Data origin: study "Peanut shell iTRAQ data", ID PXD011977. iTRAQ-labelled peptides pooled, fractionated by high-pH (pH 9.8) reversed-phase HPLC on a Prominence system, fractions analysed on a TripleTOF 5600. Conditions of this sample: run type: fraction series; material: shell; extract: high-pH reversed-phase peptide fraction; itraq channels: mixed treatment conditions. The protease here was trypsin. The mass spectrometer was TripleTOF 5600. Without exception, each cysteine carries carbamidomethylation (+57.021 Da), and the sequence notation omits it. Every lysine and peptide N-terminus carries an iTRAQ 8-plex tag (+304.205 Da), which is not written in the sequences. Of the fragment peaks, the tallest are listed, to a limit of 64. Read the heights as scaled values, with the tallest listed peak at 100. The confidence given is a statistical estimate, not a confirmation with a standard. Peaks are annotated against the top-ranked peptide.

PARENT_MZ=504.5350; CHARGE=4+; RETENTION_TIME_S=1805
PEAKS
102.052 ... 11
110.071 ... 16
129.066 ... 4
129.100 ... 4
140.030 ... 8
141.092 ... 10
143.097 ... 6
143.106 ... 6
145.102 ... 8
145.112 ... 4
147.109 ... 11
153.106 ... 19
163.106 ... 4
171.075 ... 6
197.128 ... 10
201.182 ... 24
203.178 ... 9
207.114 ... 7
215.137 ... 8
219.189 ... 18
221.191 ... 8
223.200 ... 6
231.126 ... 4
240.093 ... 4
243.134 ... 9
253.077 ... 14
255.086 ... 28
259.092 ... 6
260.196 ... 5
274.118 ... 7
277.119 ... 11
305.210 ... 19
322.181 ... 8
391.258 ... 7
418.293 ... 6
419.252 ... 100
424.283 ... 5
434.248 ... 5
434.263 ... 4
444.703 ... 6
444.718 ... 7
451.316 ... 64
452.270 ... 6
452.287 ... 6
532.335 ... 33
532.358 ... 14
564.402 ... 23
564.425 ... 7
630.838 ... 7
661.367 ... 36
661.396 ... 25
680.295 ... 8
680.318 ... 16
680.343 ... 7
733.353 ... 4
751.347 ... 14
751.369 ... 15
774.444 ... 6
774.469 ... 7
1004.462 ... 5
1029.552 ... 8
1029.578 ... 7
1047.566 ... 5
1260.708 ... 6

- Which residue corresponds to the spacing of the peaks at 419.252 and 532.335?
  The gap equals 113.083 and corresponds to leucine or isoleucine (L/I), which has a residue mass of 113.084.

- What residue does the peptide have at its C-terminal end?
  The residue is lysine (K).

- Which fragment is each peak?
  305.210 cleaved tag | 391.258 a1 | 419.252 b1 | 451.316 y1 | 532.335 b2 | 564.402 y2 | 774.469 b4 | 1029.552 b7-H2O | 1047.566 b7

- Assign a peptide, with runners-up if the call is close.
  NIELEGSFEQIK
Confidence: very strong
Close rivals: -

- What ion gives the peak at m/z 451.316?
  m/z 451.316 corresponds to y1, i.e. the last residue (K), charge 1+.

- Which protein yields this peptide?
  C3H1-type domain-containing protein (Ahy_A06g026645, A0A445CL62), residues 217 to 228 (shared; other genes: 1).